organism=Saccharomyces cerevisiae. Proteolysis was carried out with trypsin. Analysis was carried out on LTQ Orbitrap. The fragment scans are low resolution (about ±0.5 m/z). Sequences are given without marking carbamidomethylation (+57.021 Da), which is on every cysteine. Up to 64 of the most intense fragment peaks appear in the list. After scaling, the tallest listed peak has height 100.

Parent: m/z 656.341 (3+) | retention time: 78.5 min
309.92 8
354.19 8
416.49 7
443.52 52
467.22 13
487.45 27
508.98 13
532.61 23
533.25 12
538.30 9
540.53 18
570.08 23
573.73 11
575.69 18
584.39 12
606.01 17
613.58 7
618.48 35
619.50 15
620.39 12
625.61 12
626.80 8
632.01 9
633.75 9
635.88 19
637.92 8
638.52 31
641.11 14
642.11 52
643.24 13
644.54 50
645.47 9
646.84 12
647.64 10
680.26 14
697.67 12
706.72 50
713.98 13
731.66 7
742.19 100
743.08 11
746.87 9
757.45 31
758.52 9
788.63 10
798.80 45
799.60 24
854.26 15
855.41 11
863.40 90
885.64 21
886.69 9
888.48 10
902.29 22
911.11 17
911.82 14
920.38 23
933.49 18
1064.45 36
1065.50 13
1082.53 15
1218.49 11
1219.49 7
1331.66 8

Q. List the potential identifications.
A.
  EIELAEHEMPGLMAIRK | 99%

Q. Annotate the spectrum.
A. 309.92 y5 2+, 354.19 b3-H2O, 416.49 y3, 443.52 y8 2+, 467.22 b4-H2O or b8-H2O 2+, 487.45 y4, 508.98 y9 2+, 538.30 b5-H2O, 573.73 y10 2+, 613.58 y16 3+, 618.48 y5, 619.50 y5 isotope, 642.11 y11 2+, 706.72 y12 2+, 731.66 y6, 742.19 y13 2+, 788.63 y7, 798.80 y14 2+, 863.40 y15 2+, 885.64 y8, 886.69 y8 isotope, 933.49 b8-H2O, 1082.53 b9, 1331.66 b12-H2O

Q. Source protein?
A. Adenosylhomocysteinase (SAH1, P39954), residues 22 to 38.

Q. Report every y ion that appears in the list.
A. y3, y4, y5, y6, y7, y8, y9, y10, y11, y12, y13, y14, y15 and y16.

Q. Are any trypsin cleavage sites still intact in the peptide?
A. The chain stayed uncut after R16, which makes 1.

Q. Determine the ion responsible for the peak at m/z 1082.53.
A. The ion b9 accounts for m/z 1082.53: the first 9 residues (EIELAEHEM), charge 1+.